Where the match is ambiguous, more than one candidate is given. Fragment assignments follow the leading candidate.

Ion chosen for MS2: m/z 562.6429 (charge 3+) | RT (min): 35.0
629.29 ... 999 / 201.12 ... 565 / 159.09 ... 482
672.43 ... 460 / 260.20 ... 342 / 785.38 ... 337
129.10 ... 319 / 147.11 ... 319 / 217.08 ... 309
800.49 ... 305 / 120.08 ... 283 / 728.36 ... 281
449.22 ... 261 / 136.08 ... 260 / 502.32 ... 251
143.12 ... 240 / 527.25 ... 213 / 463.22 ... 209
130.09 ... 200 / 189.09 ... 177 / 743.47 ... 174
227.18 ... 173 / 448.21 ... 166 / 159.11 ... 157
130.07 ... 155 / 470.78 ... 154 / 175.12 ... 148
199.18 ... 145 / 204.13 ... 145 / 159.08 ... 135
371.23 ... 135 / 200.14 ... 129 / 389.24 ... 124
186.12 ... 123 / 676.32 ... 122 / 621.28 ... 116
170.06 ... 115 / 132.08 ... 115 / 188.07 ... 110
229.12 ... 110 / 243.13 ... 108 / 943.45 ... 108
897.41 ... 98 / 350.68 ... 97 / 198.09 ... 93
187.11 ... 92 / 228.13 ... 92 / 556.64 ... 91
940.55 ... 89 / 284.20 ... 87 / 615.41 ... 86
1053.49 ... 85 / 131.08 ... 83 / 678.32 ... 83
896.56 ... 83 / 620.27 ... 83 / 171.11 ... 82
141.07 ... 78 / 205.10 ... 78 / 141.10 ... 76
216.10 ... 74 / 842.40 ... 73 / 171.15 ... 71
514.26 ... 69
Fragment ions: 147.11 = y1; 260.20 = y2; 389.24 = y3; 502.32 = y4; 615.41 = y5; 672.43 = y6; 743.47 = y7; 800.49 = y8; 514.26 = b4; 629.29 = b5; 728.36 = b6; 785.38 = b7; 943.45 = b9; 129.10 = y1-H2O; 130.09 = y1-NH3; 371.23 = y3-H2O; 940.55 = y10-H2O; 470.78 = y10-H2O^2; 463.22 = b9-H2O^2; 1053.49 = b11-H2O; 527.25 = b11-H2O^2; 556.64 = p-H2O^3; 131.08 = internal-GT-CO; 141.07 = internal-GT-H2O; 143.12 = internal-GL-CO; 159.08 = internal-GT; 171.11 = internal-GL; 198.09 = internal-GTG-H2O; 199.18 = internal-LL-CO; 216.10 = internal-GTG; 227.18 = internal-LL; 243.13 = internal-LE; 284.20 = internal-GLL
Interpretation: LREDDVGTGAGLLEIK
Estimated confidence: confident, 99%
Modified residues: none; Precursor mass error: +4.3 ppm; Explained intensity: 57%; Bond coverage: 12 of 15; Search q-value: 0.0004; From protein: T-complex protein 1 subunit gamma (CCT3, P49368); Organism: Homo sapiens

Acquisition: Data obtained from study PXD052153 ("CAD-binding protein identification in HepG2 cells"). The specimen is from Homo sapiens. The sample: strain: HepG2; material: cell lysate; genotype: stable expression of FLAG-tagged CAD; treatment: pull-down with bait FLAG-CAD; extract: anti-FLAG M2 affinity purification, on-bead tryptic digest. Protease: trypsin. Instrument used: Q Exactive. Fragmentation used: HCD.